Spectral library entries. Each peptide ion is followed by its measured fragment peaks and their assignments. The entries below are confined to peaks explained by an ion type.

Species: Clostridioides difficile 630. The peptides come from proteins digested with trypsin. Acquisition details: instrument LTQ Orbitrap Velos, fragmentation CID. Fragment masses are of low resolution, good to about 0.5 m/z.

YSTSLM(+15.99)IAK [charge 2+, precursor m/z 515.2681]
223.07 12 a2
233.16 4 b2-H2O
251.06 15 b2
331.29 3 y3
334.15 8 b3-H2O
381.27 100 y7-H2O^2
478.35 8 y4
591.40 11 y5
678.42 19 y6
679.43 4 y6 isotope
761.43 4 y7-H2O
779.44 68 y7
780.45 11 y7 isotope
866.47 13 y8
883.43 6 b8
Estimated confidence: very strong